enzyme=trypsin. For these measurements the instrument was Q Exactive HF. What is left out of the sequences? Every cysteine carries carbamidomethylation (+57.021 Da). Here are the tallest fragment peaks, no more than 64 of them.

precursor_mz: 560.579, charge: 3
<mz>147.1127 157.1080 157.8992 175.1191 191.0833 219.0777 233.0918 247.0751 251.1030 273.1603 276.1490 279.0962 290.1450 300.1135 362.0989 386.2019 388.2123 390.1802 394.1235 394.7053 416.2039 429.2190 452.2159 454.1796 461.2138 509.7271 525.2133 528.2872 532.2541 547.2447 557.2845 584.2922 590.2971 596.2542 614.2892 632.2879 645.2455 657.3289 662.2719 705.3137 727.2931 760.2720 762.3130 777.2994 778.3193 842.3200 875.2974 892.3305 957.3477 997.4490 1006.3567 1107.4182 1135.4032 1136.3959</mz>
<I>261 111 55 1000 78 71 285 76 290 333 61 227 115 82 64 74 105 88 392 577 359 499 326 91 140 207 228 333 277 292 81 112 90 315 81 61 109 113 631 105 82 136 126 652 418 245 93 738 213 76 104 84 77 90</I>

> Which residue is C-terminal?
It is arginine (R).

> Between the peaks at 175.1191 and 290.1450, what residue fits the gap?
Observed difference: 115.0259. Matching residue: aspartate (D). Residue mass: 115.0269.

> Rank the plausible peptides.
RCVMDDDNEVRDR
Posterior probability: 99%

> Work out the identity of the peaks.
y1 175.12
b7 892.33
b6 777.30
b5 662.27
y6^2+ 394.71
y3-NH3 429.22
b3 416.20
y4-NH3 528.29
y4^2+ 273.16
y7^2+ 452.22
b4 547.24
y8^2+ 509.73
b6-NH3 760.27
y12^2+ 762.31
y2 290.15
y5-NH3 657.33
y1-H2O 157.11
b5-NH3 645.25
a3 388.21
b8 1006.36
b7-NH3 875.30
a9 1107.42
b2-NH3 300.11
b9 1135.40
internal MD 247.08
internal MD-CO 219.08
internal MDD 362.10

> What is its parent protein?
Coatomer subunit gamma-1 (COPG1, Q9Y678), residues 515 to 527.

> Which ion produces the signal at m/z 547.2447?
You are looking at b4 at m/z 547.2447, which corresponds to the first 4 residues (RCVM), charge 1+.